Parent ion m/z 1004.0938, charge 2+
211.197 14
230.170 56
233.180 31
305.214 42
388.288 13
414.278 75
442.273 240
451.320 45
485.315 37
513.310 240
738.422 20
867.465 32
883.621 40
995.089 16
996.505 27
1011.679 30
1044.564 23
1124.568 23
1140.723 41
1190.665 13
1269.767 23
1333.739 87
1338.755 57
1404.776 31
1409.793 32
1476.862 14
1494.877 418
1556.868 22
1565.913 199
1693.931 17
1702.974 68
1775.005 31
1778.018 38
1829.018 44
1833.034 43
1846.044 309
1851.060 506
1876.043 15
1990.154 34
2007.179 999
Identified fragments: 451.320 -> y1 +K(tmtpro), 883.621 -> y2 +K(tmtpro), 1011.679 -> y3 +Q, 1140.723 -> y4 +E, 1269.767 -> y5 +E, 1494.877 -> y7 +PQ, 1565.913 -> y8 +A, 442.273 -> b1 +(tmtpro)-H, 513.310 -> b2 +A, 738.422 -> b4 +PQ, 867.465 -> b5 +E, 996.505 -> b6 +E, 1124.568 -> b7 +Q, 1556.868 -> b8 +K(tmtpro), 1476.862 -> y7-H2O, 414.278 -> a1, 485.315 -> a2, 995.089 -> precursor-H2O^2, 2007.179 -> precursor, 1044.564 -> int. PQEEQK(tmtpro), 305.214 -> cleaved tag
Best candidate: (tmtpro)-HAPQEEQK(tmtpro)K(tmtpro) (0.99)
Theoretical neutral mass: 2006.1731 Da | Error: -0.0 ppm | Explained intensity: 64% | Backbone bonds with an ion: 7 of 8 | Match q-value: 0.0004 | Protein match: Cofilin-2-like (LOC103062012, A0A9F2R965) | Residues: 6-14 | Taxon: Python bivittatus | Neutral mass: 2006.173 Da | Stretches of unproven order: P3-Q4

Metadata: The material is from Python bivittatus. The sample: material: heart ventricle tissue; mixed: pooled feeding timepoints (TMT multiplex). Enzymatic digestion was performed using trypsin. What were the spectra measured on? Q Exactive HF-X. The software merged each recognised isotope cluster into one peak at charge 1.